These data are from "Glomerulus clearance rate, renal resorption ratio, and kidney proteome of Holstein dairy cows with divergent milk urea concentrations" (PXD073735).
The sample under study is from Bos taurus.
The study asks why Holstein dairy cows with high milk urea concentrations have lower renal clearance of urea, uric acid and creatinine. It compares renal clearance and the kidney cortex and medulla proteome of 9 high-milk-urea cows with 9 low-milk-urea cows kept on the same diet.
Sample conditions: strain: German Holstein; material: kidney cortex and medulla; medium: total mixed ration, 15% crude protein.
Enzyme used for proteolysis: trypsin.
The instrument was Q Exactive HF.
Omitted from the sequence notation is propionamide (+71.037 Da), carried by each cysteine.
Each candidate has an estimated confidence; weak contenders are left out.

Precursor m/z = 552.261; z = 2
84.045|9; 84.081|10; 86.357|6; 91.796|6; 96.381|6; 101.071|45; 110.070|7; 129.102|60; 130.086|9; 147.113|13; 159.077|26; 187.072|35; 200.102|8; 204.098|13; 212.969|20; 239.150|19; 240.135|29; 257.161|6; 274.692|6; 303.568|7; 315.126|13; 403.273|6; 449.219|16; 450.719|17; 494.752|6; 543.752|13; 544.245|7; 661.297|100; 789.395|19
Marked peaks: y1 = 147.11, y3 = 449.22, y5 = 661.30, y6 = 789.40, y8(2+) = 494.75, b2 = 187.07, y1-18 = 129.10, y1-17 = 130.09, y2-18 = 257.16, y7-17(2+) = 450.72, a2 = 159.08, prec-17(2+) = 543.75, int(AQ) = 200.10, imm. Q-17 = 84.05, imm. K-17 = 84.08, imm. Q = 101.07
Peptide call: DAQKPDCQK 99%
Modified residues: only the fixed ones | Monoisotopic mass: 1102.5077 Da | Bonds covered: 6 of 8 | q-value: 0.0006 | Protein: Isoaspartyl peptidase/L-asparaginase (ASRGL1, Q32LE5) | Residues: 156-164 | Taxon: Bos taurus